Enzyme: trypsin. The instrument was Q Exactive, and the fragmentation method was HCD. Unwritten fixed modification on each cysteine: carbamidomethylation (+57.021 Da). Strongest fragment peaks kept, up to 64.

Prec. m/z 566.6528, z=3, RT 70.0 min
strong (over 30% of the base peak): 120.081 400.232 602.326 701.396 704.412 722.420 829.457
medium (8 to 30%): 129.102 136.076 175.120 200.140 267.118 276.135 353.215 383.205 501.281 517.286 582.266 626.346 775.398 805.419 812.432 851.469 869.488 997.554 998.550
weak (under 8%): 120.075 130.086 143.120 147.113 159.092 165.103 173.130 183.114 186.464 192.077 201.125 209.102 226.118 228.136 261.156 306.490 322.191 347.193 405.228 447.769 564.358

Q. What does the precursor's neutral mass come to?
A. 1696.937 Da, which is the difference m/z − 1.00728 multiplied by 3.

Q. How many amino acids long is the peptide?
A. A total of 16 residues.

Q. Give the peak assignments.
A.
120.081: imm(F)
173.130: internal VT-CO
175.120: y1
183.114: internal VT-H2O
200.140: internal QV-CO
201.125: internal VT
226.118: internal PQ
228.136: internal QV
276.135: internal FQ
383.205: y3-NH3
400.232: y3
501.281: y4
564.358: b6
602.326: y5
701.396: y6
704.412: b8-H2O
722.420: b8
812.432: y7-NH3
829.457: y7
851.469: b9-H2O
869.488: b9
997.554: b10
998.550: b10 iso1

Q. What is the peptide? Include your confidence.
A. KGPAPLGTFQVTTPQR
Certainty: 99%
Also possible: -